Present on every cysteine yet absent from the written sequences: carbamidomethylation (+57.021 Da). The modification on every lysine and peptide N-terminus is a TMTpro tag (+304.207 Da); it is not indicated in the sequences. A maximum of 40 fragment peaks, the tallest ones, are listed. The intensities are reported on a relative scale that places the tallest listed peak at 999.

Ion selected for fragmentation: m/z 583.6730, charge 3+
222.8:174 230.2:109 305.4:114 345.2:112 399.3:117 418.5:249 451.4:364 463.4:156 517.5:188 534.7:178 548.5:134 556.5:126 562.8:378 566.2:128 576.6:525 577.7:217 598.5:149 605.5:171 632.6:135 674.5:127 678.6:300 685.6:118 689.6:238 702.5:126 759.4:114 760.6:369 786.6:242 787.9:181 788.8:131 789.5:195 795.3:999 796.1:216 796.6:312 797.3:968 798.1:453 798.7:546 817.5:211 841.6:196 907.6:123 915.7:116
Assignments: 222.8 y3(2+) +LRR | 702.5 y5 +EE | 463.4 b2 +SA | 576.6 b3 +L | 689.6 b4 +L | 817.5 b5 +Q | 787.9 b11(2+) | 556.5 y4-17 | 548.5 a3 | 577.7 b3 M+1
Possible sequences:
1. SALLQMVEELRR - 99%
Chemical formula: C69[13C]7H134N20[15N]2O22S
Theoretical neutral mass: 1747.9939 Da
Backbone bonds with an ion: 7 of 11
Protein: TBC1 domain family member 1 (Tbc1d1, Q60949)
Organism: Mus musculus

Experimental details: This sample is of Mus musculus origin. Conditions of this sample: material: cerebellum; tmt mix: wild type and Fmr1 knockout. The proteins had been digested by trypsin. Note that the data were acquired on Orbitrap Eclipse with HCD fragmentation. MS2 resolution: low (0.5 m/z tolerance).